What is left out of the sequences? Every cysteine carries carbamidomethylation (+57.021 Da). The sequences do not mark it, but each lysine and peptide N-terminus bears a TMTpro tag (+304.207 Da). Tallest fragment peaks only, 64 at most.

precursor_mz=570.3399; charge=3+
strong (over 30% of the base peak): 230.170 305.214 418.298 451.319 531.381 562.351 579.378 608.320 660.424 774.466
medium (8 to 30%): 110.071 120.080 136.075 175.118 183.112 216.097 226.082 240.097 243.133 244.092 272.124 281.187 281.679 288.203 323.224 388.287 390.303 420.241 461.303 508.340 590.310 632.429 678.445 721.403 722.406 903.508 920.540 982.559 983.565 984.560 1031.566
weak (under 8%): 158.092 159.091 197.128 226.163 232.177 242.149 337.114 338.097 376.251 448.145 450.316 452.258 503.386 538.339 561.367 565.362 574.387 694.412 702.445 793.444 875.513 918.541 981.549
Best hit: LLENEQVQK
Reliability: very high, 99%
Modified residues: only the fixed ones | Chemical formula: C63[13C]14H131N15[15N]4O23 | Monoisotopic mass: 1708.0016 Da | Precursor error: -2.2 ppm | Matched intensity: 59% | Cleavages seen: 8 of 8 | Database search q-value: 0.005 | Source protein: GRIP and coiled-coil domain-containing protein 2 (Gcc2, Q8CHG3) | Species: Mus musculus | Precursor neutral mass: 1707.998 Da
Ion assignments: {"216.097": "EN-CO internal", "226.082": "EN-H2O internal", "226.163": "y(1) 2+", "243.133": "LE internal", "244.092": "EN internal", "281.679": "y(2)-NH3 2+", "305.214": "whole tag", "390.303": "a(1)", "418.298": "b(1)", "451.319": "y(1)", "503.386": "a(2)", "531.381": "b(2)", "561.367": "y(2)-H2O", "562.351": "y(2)-NH3", "579.378": "y(2)", "632.429": "a(3)", "660.424": "b(3)", "678.445": "y(3)", "774.466": "b(4)", "875.513": "a(5)", "903.508": "b(5)", "1031.566": "b(6)"}

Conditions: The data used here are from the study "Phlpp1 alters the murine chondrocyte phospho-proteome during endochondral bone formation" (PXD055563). The material is from Mus musculus. Sample conditions: material: chondrocytes; extract: total protein (unenriched); fraction: 04. Digested with trypsin. Data were collected on Orbitrap Fusion Lumos.